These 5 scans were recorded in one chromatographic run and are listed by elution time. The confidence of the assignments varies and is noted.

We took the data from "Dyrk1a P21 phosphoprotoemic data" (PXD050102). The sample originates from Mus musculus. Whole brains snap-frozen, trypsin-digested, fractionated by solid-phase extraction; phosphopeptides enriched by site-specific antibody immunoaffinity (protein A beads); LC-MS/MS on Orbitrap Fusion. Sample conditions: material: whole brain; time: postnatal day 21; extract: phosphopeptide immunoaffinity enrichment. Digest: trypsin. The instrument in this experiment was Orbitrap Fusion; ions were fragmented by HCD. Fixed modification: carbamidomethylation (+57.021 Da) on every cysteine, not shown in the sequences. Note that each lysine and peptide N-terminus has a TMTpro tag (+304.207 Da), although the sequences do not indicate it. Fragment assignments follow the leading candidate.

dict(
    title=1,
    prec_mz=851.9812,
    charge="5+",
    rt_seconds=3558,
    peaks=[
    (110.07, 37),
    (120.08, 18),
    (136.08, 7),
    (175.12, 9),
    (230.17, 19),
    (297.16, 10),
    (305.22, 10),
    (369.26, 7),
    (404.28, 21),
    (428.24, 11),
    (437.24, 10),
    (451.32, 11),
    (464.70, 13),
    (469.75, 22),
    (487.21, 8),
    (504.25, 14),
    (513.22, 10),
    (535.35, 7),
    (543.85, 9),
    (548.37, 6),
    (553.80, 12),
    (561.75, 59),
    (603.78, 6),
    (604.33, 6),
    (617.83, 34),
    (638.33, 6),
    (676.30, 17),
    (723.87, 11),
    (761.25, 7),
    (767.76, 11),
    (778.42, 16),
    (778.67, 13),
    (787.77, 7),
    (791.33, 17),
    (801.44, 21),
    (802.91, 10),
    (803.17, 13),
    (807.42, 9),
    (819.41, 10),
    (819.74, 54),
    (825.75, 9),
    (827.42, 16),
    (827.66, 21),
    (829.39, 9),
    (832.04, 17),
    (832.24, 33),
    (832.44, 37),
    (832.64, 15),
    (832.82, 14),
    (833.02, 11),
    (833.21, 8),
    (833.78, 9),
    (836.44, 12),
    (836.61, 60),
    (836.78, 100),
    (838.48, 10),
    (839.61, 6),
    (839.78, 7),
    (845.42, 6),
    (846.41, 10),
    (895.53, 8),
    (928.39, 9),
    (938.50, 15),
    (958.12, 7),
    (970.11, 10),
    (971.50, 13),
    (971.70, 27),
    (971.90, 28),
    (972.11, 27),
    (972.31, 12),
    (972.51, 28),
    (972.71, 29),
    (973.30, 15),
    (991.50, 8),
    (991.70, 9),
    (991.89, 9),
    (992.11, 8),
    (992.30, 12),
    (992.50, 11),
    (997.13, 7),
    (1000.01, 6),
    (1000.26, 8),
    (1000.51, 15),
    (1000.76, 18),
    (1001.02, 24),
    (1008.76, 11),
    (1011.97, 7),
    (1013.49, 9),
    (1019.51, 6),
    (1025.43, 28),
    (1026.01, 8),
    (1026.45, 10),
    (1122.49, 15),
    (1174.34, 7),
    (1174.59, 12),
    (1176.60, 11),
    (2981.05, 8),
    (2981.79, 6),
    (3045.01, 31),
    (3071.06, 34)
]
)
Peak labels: imm H at 110.07 | imm F at 120.08 | imm Y at 136.08 | y1+ at 175.12 | internal-PAQ at 297.16 | whole tag at 305.22 | b1+ at 404.28 | y9++ at 464.70 | b7++ at 469.75 | y5+ at 504.25 | y10++ at 513.22 | b9++ at 553.80 | y11++ at 561.75 | b10++ at 617.83 | y7+ at 676.30 | y8+ at 791.33 | b6+ at 801.44 | y9+ at 928.39 | b7+ at 938.50 | y20++ at 1011.97 | y11+ at 1122.49
Proposed peptides:
1. VPGGGEHPAQPNGWQY[Phospho]SSPSRPGSTAFPPHDGDSGGQR (40%)
2. VPGGGEHPAQPNGWQYSS[Phospho]PSRPGSTAFPPHDGDSGGQR (40%)
3. VPGGGEHPAQPNGWQYS[Phospho]SPSRPGSTAFPPHDGDSGGQR (5%)
4. none of these (15%)
Too few site-determining ions to place the modification firmly.

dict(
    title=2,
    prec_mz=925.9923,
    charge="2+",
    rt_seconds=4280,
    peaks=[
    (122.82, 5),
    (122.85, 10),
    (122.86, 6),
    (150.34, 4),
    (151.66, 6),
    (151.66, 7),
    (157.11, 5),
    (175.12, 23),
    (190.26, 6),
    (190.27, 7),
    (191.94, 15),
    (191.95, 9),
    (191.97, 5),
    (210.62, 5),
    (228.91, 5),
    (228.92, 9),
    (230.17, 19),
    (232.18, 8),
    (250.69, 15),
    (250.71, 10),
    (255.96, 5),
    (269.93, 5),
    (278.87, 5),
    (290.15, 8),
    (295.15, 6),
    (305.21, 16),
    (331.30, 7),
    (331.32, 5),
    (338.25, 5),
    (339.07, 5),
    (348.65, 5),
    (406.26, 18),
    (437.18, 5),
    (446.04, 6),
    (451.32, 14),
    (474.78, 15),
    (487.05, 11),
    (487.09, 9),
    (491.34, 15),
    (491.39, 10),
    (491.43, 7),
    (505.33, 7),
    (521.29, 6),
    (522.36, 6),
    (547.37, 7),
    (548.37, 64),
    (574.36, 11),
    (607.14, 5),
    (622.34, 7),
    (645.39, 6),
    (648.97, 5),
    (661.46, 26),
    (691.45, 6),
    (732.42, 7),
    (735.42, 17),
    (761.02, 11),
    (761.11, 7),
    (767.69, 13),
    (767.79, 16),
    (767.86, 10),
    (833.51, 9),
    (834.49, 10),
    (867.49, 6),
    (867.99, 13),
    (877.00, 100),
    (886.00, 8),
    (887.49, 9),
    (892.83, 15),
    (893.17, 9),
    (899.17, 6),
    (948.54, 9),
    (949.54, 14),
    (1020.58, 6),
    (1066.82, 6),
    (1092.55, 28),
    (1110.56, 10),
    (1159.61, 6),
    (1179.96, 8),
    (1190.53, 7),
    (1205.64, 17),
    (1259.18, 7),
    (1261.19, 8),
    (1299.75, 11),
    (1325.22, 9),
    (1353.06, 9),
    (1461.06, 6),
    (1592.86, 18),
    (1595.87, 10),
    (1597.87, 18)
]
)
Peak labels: whole tag at 305.21 | b1+ at 406.26 | y1+ at 451.32 | b2+ at 505.33 | y2+ at 548.37 | b3-H3PO4+ at 574.36 | b4-H3PO4+ at 645.39 | y3+ at 661.46 | b5-H3PO4+ at 732.42 | y5+ at 833.51 | p-H3PO4++ at 877.00 | b9-H3PO4+ at 1092.55 | b9+ at 1190.53 | b10-H3PO4+ at 1205.64
Proposed peptides:
1. TVS[Phospho]ASSTGDLPK (80%)
2. TVSAS[Phospho]STGDLPK (10%)
Too few site-determining ions to place the modification firmly.

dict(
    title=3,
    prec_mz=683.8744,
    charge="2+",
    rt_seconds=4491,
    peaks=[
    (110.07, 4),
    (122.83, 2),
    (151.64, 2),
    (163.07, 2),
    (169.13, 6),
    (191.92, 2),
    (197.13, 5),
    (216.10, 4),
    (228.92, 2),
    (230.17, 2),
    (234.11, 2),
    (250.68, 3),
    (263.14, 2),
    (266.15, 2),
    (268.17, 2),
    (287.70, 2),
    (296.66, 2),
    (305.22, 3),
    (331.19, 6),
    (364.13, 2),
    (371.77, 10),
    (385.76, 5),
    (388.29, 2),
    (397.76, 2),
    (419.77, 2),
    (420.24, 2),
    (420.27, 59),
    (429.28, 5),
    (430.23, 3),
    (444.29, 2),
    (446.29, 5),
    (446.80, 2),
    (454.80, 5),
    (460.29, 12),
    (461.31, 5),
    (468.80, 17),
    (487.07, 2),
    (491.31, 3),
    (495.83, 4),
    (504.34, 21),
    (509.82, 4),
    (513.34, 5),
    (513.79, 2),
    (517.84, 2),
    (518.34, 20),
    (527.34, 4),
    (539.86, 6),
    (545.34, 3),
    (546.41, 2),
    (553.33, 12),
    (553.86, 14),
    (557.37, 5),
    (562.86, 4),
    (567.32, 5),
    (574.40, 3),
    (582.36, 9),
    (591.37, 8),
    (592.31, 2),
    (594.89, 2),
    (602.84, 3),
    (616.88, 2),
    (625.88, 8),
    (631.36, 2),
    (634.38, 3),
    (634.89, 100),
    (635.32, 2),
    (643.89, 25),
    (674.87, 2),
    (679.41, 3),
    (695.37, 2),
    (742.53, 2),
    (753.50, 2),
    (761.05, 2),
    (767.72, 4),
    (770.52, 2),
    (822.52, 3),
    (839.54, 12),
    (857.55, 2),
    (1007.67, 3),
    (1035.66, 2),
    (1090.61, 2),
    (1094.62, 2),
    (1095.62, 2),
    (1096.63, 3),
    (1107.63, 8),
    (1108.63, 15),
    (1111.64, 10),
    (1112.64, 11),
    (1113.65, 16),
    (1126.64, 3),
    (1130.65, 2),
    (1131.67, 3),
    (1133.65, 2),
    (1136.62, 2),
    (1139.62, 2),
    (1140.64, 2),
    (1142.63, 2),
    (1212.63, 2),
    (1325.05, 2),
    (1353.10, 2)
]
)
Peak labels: y2+ at 163.07 | internal-PV-CO at 169.13 | internal-PV at 197.13 | y3-H2O+ at 216.10 | y3+ at 234.11 | internal-PVA at 268.17 | whole tag at 305.22 | internal-PVS[Phospho] at 364.13 | b5-H3PO4++ at 420.27 | y5+ at 430.23 | b1+ at 461.31 | b6-H3PO4++ at 468.80 | b7-H3PO4++ at 518.34 | a2+ at 546.41 | b8-H3PO4++ at 553.86 | b2-NH3+ at 557.37 | b7++ at 567.32 | b2+ at 574.40 | b9-H3PO4++ at 582.36 | b8++ at 602.84 | b9++ at 631.36 | p-H3PO4++ at 634.89 | p-H2O++ at 674.87 | y8-H3PO4+ at 695.37 | a4+ at 742.53 | b4-NH3+ at 753.50 | b4+ at 770.52 | b5-H3PO4+ at 839.54 | b7-H3PO4+ at 1035.66
Proposed peptides:
1. RLPVS[Phospho]PVAGS (99%)

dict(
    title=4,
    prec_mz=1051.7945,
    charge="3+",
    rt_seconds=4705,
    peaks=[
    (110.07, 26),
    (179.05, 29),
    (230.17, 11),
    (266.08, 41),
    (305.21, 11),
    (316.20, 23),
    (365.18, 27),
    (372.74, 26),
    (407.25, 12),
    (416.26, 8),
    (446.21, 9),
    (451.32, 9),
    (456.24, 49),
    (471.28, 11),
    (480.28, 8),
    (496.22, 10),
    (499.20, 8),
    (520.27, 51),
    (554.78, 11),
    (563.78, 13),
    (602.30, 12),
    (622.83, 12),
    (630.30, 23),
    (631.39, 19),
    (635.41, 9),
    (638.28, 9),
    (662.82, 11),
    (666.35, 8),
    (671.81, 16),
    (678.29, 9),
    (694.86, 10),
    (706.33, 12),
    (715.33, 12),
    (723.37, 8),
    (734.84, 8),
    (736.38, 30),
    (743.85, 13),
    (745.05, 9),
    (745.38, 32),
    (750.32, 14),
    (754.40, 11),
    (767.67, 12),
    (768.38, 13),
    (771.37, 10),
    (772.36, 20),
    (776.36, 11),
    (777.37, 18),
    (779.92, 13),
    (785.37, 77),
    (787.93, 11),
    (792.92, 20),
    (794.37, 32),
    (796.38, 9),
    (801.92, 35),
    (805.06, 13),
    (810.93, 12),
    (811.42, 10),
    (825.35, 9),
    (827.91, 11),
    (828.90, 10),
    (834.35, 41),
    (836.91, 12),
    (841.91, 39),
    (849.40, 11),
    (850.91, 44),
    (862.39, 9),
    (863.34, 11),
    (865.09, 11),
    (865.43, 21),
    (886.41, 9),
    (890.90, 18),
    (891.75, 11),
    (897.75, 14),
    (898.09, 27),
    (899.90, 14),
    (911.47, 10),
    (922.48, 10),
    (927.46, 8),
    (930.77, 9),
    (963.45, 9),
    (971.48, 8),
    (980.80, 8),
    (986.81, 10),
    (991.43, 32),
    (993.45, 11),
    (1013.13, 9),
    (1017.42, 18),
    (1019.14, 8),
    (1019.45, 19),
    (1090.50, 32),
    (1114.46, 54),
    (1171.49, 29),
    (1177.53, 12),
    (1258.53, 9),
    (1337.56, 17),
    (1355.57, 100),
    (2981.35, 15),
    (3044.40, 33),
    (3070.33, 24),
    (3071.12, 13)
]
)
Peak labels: imm H at 110.07 | y1+ at 179.05 | y2+ at 266.08 | whole tag at 305.21 | b3-H3PO4++ at 316.20 | b3++ at 365.18 | b4-H3PO4++ at 372.74 | b5-H3PO4++ at 456.24 | b5-H2O++ at 496.22 | internal-HTME at 499.20 | b6-H3PO4++ at 520.27 | b7-H3PO4++ at 563.78 | b3-H3PO4+ at 631.39 | b9-H3PO4++ at 671.81 | y13++ at 678.29 | b10-H3PO4++ at 715.33 | y14++ at 734.84 | b11-H3PO4++ at 743.85 | y15-H2O++ at 776.36 | y15++ at 785.37 | b12-H3PO4++ at 794.37 | b12-H2O++ at 834.35 | b13-H3PO4++ at 850.91 | y7+ at 863.34 | b13-H2O++ at 890.90 | b13++ at 899.90 | b5-H3PO4+ at 911.47 | b16-H3PO4++ at 971.48 | b5-H2O+ at 991.43 | y9+ at 1017.42 | p-H3PO4+++ at 1019.14 | y10+ at 1114.46 | y11+ at 1171.49 | y12+ at 1258.53 | y13-H2O+ at 1337.56 | y13+ at 1355.57
Proposed peptides:
1. S[Phospho]RTLS[Phospho]QSSESGTLPSGPPGHTMEVSC (70%)
2. S[Phospho]RTLSQS[Phospho]SESGTLPSGPPGHTMEVSC (15%)
3. SRT[Phospho]LS[Phospho]QSSESGTLPSGPPGHTMEVSC (10%)
Too few site-determining ions to place the modification firmly.

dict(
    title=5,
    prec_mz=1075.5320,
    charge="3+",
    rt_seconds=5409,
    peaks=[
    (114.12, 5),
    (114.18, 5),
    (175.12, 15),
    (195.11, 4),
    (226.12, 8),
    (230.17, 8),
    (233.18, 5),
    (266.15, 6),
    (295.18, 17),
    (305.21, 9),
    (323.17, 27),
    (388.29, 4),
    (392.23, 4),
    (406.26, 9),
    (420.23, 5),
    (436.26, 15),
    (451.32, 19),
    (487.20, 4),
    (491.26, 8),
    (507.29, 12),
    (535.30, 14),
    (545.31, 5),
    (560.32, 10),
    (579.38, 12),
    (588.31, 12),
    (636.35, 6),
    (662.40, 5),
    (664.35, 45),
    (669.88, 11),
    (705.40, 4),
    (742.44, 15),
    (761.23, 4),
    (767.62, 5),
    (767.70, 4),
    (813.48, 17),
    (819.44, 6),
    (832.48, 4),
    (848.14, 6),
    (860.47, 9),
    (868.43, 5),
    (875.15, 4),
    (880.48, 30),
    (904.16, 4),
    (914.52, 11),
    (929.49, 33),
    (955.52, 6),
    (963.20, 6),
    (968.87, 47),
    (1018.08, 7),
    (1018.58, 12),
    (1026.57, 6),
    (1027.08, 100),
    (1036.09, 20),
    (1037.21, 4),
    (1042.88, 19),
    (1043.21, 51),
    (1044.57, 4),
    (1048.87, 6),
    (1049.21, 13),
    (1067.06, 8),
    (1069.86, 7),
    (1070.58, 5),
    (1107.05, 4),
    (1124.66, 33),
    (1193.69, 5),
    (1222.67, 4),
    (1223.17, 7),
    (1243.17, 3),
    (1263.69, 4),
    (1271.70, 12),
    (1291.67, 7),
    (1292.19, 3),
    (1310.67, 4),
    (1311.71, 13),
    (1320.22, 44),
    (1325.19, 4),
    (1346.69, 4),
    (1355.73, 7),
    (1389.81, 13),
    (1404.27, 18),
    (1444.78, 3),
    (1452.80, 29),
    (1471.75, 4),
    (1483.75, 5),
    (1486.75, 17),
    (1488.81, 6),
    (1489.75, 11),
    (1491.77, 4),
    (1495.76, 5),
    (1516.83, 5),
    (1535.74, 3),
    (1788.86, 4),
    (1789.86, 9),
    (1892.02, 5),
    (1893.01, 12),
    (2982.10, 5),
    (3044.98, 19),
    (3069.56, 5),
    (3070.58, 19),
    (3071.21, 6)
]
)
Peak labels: y1+ at 175.12 | whole tag at 305.21 | b1+ at 436.26 | b2+ at 507.29 | y4+ at 545.31 | b10-H3PO4++ at 669.88 | b4+ at 705.40 | b13-H3PO4++ at 819.44 | b13++ at 868.43 | y8+ at 955.52 | p-H3PO4+++ at 1042.88 | p-H3PO4+++ isotope at 1043.21 | p-NH3+++ at 1069.86 | y25-H3PO4++ at 1310.67 | y14-H2O+ at 1471.75 | y14+ at 1489.75 | y17+ at 1788.86 | y17+ isotope at 1789.86
Proposed peptides:
1. MAPTPIPTRS[Phospho]PSDSSTASTPIAEQIER (75%)
2. MAPTPIPT[Phospho]RSPSDSSTASTPIAEQIER (10%)
3. none of these (15%)
Too few site-determining ions to place the modification firmly.